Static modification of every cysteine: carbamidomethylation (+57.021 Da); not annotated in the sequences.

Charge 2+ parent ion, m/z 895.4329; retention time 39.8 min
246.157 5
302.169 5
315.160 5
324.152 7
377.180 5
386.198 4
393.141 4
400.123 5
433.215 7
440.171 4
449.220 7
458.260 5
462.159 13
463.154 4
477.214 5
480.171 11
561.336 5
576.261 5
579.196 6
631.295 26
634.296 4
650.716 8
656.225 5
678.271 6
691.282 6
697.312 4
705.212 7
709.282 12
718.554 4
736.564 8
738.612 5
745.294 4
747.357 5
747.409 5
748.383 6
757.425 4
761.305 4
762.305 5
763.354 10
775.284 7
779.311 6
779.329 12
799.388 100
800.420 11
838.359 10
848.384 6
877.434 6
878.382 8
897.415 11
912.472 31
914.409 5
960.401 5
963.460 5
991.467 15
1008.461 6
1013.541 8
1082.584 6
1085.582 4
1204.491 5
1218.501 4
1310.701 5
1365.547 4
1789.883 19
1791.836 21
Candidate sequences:
1) NDYSLDAVLPAPGACAR 0.99
Calculated mass: 1788.8465 Da | Precursor mass error: +2.7 ppm | Intensity explained: 44% | Cleavages seen: 8 of 16 | Protein's organism: Caulobacter vibrioides | Peptide ends: one end was not made by the enzyme | Residues the ladder does not order: N1-Y3, L5-D6, P10-A11, P12-C15, A16-R17
What each peak is:
- 246.16: y(2)
- 631.30: y(6)
- 799.39: y(8)
- 912.47: y(9)
- 1082.58: y(11)
- 1310.70: y(13)
- 393.14: b(3)
- 480.17: b(4)
- 779.33: b(7)
- 878.38: b(8)
- 991.47: b(9)
- 462.16: b(4)-H2O
- 463.15: b(4)-NH3
- 761.31: b(7)-H2O
- 762.31: b(7)-NH3

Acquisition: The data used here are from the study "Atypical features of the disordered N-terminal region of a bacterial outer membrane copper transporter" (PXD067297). The analysed material came from Caulobacter vibrioides NA1000. Sample conditions: strain: NA1000; medium: PYE. Proteins were proteolysed with trypsin. Instrument: timsTOF Pro.